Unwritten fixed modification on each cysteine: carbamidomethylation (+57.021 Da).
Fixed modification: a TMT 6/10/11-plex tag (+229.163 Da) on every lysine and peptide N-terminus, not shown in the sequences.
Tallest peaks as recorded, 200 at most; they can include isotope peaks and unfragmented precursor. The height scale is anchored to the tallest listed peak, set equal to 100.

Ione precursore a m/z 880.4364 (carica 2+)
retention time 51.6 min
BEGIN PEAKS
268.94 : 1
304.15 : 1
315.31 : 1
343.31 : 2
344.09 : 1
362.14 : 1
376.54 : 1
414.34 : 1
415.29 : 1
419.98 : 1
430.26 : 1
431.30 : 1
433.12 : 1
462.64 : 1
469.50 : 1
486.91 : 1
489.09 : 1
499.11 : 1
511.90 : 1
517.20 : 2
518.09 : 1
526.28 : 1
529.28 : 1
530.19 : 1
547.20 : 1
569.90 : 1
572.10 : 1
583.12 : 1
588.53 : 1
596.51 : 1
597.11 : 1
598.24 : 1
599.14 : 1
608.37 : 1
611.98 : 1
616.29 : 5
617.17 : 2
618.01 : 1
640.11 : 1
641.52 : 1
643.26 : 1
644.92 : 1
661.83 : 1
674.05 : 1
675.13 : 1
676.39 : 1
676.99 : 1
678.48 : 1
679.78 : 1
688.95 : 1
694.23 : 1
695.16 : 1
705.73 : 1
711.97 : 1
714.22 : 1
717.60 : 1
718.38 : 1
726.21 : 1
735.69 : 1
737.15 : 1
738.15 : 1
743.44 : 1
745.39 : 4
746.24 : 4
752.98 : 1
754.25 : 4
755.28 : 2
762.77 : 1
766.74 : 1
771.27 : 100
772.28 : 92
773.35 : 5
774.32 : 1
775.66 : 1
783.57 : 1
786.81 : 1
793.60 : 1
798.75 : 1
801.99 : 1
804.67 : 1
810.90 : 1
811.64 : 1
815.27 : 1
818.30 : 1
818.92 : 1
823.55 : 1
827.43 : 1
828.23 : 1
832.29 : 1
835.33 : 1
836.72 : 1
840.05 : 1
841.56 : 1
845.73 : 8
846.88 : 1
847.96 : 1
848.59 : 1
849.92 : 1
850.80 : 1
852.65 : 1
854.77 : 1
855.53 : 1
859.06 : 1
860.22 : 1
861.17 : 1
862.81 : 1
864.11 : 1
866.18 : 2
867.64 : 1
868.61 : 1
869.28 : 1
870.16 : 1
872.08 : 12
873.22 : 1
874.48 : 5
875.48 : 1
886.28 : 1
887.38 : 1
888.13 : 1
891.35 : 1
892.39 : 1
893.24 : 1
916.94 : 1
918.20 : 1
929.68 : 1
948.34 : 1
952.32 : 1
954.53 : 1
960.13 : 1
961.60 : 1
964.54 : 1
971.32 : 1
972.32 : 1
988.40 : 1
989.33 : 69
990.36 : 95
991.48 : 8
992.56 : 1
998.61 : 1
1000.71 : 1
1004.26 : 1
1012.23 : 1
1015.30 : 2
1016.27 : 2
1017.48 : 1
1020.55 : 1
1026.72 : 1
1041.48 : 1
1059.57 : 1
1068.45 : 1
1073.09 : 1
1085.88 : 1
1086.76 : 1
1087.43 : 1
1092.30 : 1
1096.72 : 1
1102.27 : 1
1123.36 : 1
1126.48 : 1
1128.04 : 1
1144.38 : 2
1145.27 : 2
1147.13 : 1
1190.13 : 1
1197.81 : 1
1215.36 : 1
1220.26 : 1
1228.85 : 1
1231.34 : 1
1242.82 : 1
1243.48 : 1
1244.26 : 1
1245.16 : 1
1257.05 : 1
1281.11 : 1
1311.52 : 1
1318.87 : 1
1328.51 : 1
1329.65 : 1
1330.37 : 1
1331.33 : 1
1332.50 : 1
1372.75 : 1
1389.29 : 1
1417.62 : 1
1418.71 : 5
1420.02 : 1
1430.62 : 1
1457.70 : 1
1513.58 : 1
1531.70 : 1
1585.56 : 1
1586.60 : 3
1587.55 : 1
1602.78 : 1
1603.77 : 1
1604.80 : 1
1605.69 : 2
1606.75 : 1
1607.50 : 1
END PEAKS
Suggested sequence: LSSVEEDPGANQER
Confidence in the match: 0.99
Modified residues: only the fixed ones | Explained intensity: 37% | Cleavages seen: 5 of 13 | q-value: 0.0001 | Observed mass: 1758.858 Da | Order taken from the database: L1-V4, P8-G9, A10-R14
Peak annotations: 617.17: y5 | 771.27: y7 | 616.29: b4 | 745.39: b5 | 874.48: b6 | 989.33: b7 | 754.25: y7-NH3 | 618.01: y5 M+1 | 755.28: y7-NH3 M+1 | 875.48: b6 M+1

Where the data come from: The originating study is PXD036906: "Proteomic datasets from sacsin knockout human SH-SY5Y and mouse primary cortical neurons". Source organism: Mus musculus. The protease used was trypsin. MS2 fragmentation method: CID. Low-resolution MS/MS; allow 0.5 m/z on fragment masses.